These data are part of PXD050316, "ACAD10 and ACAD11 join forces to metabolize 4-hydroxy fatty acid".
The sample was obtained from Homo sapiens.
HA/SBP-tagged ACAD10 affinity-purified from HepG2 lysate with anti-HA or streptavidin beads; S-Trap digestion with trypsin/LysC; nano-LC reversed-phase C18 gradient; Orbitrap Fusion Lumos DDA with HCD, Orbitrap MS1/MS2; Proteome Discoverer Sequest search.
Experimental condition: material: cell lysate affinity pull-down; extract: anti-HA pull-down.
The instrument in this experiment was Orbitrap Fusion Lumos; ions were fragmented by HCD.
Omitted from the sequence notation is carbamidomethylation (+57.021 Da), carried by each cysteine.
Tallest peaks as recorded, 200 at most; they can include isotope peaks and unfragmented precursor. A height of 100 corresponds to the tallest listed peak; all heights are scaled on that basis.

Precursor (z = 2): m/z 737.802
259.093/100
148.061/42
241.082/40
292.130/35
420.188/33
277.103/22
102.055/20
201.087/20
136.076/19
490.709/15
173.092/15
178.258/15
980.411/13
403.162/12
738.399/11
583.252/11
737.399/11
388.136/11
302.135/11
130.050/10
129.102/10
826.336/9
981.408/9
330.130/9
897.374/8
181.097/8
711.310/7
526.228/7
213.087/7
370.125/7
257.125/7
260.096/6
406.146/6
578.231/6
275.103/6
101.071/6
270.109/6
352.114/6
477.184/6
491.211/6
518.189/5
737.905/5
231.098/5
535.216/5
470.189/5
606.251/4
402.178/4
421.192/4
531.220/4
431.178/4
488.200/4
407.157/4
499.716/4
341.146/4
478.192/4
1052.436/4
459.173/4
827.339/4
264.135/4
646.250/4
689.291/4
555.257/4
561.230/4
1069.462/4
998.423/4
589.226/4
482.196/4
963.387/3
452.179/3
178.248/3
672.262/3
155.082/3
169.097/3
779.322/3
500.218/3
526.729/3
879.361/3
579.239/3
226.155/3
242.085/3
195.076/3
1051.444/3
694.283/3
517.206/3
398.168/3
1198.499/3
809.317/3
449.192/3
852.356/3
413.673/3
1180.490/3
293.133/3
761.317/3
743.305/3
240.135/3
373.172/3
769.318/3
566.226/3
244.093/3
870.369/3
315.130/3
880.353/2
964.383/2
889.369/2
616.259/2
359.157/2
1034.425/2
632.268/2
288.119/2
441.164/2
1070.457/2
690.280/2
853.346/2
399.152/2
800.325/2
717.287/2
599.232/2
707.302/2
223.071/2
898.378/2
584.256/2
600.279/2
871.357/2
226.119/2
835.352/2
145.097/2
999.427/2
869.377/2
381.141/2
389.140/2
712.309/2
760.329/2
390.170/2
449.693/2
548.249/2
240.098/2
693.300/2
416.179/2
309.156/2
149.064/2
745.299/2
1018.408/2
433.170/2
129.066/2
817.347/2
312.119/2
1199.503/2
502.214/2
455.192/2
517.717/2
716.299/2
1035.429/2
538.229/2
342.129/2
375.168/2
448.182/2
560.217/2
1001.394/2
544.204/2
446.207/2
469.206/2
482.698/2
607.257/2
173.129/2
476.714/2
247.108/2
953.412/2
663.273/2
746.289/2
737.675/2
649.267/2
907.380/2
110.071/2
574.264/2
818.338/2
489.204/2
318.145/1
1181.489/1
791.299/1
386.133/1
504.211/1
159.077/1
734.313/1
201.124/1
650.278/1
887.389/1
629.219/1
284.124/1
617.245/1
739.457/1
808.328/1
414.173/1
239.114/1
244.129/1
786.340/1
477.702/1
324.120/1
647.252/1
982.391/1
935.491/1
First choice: YQQYQDATAEEE - 0.99
Modified residues: none
Molecular formula: C62H87N15O27
Theoretical neutral mass: 1473.5896 Da
Explained intensity: 60%
Cleavages seen: 10 of 11
Residues the ladder does not order: Y1-Q2
Ions assigned: 148.061 (y1), 277.103 (y2), 406.146 (y3), 477.184 (y4), 578.231 (y5), 649.267 (y6), 292.130 (b2), 420.188 (b3), 583.252 (b4), 711.310 (b5), 826.336 (b6), 897.374 (b7), 998.423 (b8), 1069.462 (b9), 1198.499 (b10), 130.050 (y1-H2O), 259.093 (y2-H2O), 388.136 (y3-H2O), 459.173 (y4-H2O), 560.217 (y5-H2O), 746.289 (y7-H2O), 275.103 (b2-NH3), 402.178 (b3-H2O), 403.162 (b3-NH3), 566.226 (b4-NH3), 693.300 (b5-H2O), 694.283 (b5-NH3), 808.328 (b6-H2O), 809.317 (b6-NH3), 879.361 (b7-H2O), 880.353 (b7-NH3), 980.411 (b8-H2O), 1051.444 (b9-H2O), 1052.436 (b9-NH3), 1180.490 (b10-H2O), 264.135 (a2), 555.257 (a4), 869.377 (a7), 145.097 (int AT-CO), 155.082 (int AT-H2O), 173.092 (int AT), 201.087 (int AE), 226.119 (int ATA-H2O), 244.093 (int QD), 244.129 (int ATA), 257.125 (int QQ), 270.109 (int DAT-H2O), 284.124 (int TAE-H2O), 288.119 (int DAT), 302.135 (int TAE), 312.119 (int AEE-H2O), 315.130 (int QDA), 330.130 (int AEE), 359.157 (int DATA), 373.172 (int ATAE), 407.157 (int YQD), 416.179 (int QDAT), 431.178 (int TAEE), 478.192 (int YQDA), 535.216 (int QYQD), 548.249 (int QQYQ), 101.071 (Imm-Q), 102.055 (Imm-E), 136.076 (Imm-Y), 149.064 (y1+i), 260.096 (y2-H2O+i), 293.133 (b2+i), 389.140 (y3-H2O+i), 421.192 (b3+i), 579.239 (y5+i), 584.256 (b4+i), 712.309 (b5+i), 827.339 (b6+i), 898.378 (b7+i), 981.408 (b8-H2O+i), 999.427 (b8+i), 1070.457 (b9+i), 1181.489 (b10-H2O+i), 1199.503 (b10+i)